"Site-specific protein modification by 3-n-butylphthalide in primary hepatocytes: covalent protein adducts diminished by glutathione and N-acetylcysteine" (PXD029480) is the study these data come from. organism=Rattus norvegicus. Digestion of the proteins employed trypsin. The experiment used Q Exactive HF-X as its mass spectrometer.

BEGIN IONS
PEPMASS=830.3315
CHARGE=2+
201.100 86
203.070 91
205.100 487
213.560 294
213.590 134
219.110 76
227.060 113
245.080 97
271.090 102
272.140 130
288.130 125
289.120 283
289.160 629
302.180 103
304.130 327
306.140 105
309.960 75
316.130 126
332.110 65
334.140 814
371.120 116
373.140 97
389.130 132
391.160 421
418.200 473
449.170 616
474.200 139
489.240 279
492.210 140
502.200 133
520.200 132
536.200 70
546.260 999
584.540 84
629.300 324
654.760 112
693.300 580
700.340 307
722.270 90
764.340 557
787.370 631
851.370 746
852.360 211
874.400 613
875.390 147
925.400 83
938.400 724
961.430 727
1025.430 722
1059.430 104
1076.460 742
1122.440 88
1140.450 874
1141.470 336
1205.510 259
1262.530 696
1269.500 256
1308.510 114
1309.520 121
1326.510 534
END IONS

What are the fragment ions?
219.110	int. AF
272.140	y2-NH3+
289.160	y2+
306.140	a3+
316.130	b3-H2O+
332.110	int. EDS
334.140	b3+
389.130	int. GEDS
391.160	b4+
418.200	y3+
489.240	y4+
492.210	a5+
502.200	b5-H2O+
520.200	b5+
546.260	y5+
629.300	y6-CH4SO+
654.760	y13-H2O++
693.300	y6+
700.340	y7-CH4SO+
722.270	b7+
764.340	y7+
787.370	y8-CH4SO+
851.370	y8+
874.400	y9-CH4SO+
938.400	y9+
961.430	y10-CH4SO+
1025.430	y10+
1076.460	y11-CH4SO+
1122.440	y11-H2O+
1140.450	y11+
1269.500	y12+
1308.510	y13-H2O+
1309.520	y13-NH3+
1326.510	y13+

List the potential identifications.
DAFGEDSSSAM(ox)GAENR
Estimated confidence: near certain, 99%

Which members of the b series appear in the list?
b3, b4, b5 and b7.

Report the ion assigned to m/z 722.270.
You are looking at b7+ at m/z 722.270, which corresponds to the first 7 residues (DAFGEDS), charge 1+.

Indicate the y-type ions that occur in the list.
y2, y3, y4, y5, y6, y7, y8, y9, y10, y11, y12 and y13.

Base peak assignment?
It is y5+ at m/z 546.260: the last 5 residues (GAENR), charge 1+.